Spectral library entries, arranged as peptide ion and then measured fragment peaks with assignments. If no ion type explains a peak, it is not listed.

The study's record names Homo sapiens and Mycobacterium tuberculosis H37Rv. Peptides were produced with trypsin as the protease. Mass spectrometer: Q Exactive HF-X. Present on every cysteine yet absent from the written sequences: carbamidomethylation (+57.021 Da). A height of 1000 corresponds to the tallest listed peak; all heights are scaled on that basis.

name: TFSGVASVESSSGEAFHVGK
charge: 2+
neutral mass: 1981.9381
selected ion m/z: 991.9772
│ Ion m/z │ height │ Ion │
│ 120.081 │ 86 │ imm. F │
│ 129.102 │ 113 │ y1-18 │
│ 204.134 │ 291 │ y2 │
│ 221.129 │ 558 │ a2 │
│ 237.135 │ 105 │ internal HV │
│ 244.129 │ 198 │ internal SGV │
│ 249.124 │ 350 │ b2 │
│ 303.202 │ 215 │ y3 │
│ 315.166 │ 160 │ internal SGVA │
│ 318.145 │ 74 │ b3-18 │
│ 336.155 │ 105 │ b3 │
│ 375.167 │ 357 │ b4-18 │
│ 391.198 │ 68 │ internal FSGV │
│ 393.177 │ 216 │ b4 │
│ 440.262 │ 464 │ y4 │
│ 464.250 │ 340 │ a5 │
│ 474.235 │ 324 │ b5-18 │
│ 492.246 │ 212 │ b5 │
│ 535.288 │ 68 │ a6 │
│ 545.272 │ 281 │ b6-18 │
│ 563.283 │ 114 │ b6 │
│ 587.330 │ 223 │ y5 │
│ 632.302 │ 139 │ b7-18 │
│ 658.368 │ 238 │ y6 │
│ 731.373 │ 98 │ b8-18 │
│ 746.358 │ 84 │ y15^2+ │
│ 844.432 │ 216 │ y8 │
│ 867.919 │ 111 │ y18^2+ │
│ 931.464 │ 250 │ y9 │
│ 982.970 │ 68 │ precursor-18^2+ │
│ 1018.496 │ 338 │ y10 │
│ 1105.528 │ 690 │ y11 │
│ 1216.561 │ 240 │ y12-18 │
│ 1217.549 │ 163 │ y12-17 │
│ 1234.571 │ 1000 │ y12 │
│ 1333.640 │ 440 │ y13 │
│ 1402.658 │ 84 │ y14-18 │
│ 1420.672 │ 875 │ y14 │
│ 1473.699 │ 127 │ y15-18 │
│ 1491.709 │ 927 │ y15 │
│ 1647.798 │ 81 │ y17 │
│ 1734.829 │ 102 │ y18 │
END
Certainty: near certain, 99%

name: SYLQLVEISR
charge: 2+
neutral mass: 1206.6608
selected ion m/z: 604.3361
│ Ion m/z │ height │ Ion │
│ 101.071 │ 86 │ imm. Q │
│ 102.055 │ 71 │ imm. E │
│ 136.076 │ 323 │ imm. Y │
│ 175.119 │ 156 │ y1 │
│ 223.107 │ 1000 │ a2 │
│ 251.102 │ 621 │ b2 │
│ 262.151 │ 120 │ y2 │
│ 355.233 │ 64 │ internal LQL │
│ 364.186 │ 126 │ b3 │
│ 375.235 │ 135 │ y3 │
│ 413.742 │ 68 │ y7-18^2+ │
│ 504.277 │ 296 │ y4 │
│ 716.429 │ 812 │ y6 │
│ 826.479 │ 81 │ y7-18 │
│ 827.460 │ 208 │ y7-17 │
│ 844.487 │ 685 │ y7 │
│ 957.570 │ 471 │ y8 │
END
Certainty: near certain, 99%